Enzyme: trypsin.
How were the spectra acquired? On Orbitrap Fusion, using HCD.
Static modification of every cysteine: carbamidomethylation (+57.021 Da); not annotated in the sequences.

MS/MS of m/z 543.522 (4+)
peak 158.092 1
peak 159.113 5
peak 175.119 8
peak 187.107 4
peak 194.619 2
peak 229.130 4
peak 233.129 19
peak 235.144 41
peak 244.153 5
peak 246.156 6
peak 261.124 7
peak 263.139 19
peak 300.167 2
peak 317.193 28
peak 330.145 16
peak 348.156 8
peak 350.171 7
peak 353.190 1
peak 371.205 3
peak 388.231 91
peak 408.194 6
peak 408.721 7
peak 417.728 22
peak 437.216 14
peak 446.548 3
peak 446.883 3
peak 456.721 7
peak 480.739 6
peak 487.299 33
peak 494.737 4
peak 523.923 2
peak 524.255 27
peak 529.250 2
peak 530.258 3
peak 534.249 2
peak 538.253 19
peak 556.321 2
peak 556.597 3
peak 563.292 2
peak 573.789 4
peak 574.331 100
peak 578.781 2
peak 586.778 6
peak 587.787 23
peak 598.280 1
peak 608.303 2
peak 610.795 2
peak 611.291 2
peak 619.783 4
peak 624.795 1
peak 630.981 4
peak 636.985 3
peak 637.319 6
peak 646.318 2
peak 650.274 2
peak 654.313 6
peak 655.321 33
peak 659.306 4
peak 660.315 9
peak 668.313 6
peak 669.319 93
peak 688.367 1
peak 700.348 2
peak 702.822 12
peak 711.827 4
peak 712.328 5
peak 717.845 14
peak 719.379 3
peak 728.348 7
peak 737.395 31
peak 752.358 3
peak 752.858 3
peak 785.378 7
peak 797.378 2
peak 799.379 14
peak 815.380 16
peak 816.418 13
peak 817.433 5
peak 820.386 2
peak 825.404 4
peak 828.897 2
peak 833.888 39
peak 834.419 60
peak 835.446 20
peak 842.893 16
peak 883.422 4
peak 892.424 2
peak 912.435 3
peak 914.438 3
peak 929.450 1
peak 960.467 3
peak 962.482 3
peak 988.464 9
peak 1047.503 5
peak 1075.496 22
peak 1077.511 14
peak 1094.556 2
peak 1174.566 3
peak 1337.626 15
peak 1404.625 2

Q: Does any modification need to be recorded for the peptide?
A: None.

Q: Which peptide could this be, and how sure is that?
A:
1. YVSPQLHHDPYPYSVAAAR (prob. 99%)

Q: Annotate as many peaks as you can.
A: 175.119 is y1+ | 246.156 is y2+ | 317.193 is y3+ | 388.231 is y4+ | 194.619 is y4++ | 487.299 is y5+ | 244.153 is y5++ | 574.331 is y6+ | 737.395 is y7+ | 417.728 is y8++ | 1094.556 is y10+ | 636.985 is y17+++ | 263.139 is b2+ | 350.171 is b3+ | 688.367 is b6+ | 962.482 is b8+ | 1077.511 is b9+ | 1174.566 is b10+ | 587.787 is b10++ | 1337.626 is b11+ | 669.319 is b11++ | 446.548 is b11+++ | 717.845 is b12++ | 799.379 is b13++ | 842.893 is b14++ | 892.424 is b15++ | 158.092 is y1-NH3+ | 229.130 is y2-NH3+ | 300.167 is y3-NH3+ | 371.205 is y4-NH3+ | 556.321 is y6-H2O+ | 719.379 is y7-H2O+ | 408.721 is y8-H2O++ | 530.258 is b9-H2O++ | 578.781 is b10-H2O++ | 660.315 is b11-H2O++ | 833.888 is b14-H2O++ | 883.422 is b15-H2O++ | 235.144 is a2+ | 159.113 is int VS-CO | 187.107 is int VS | 233.129 is int PY-CO | 261.124 is int PY | 330.145 is int PYS-H2O | 348.156 is int PYS | 728.348 is int PQLHHD | 446.883 is b11+++ 13C | 637.319 is y17+++ 13C

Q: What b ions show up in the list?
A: b2, b3, b6, b8, b9, b10, b11, b12, b13, b14 and b15.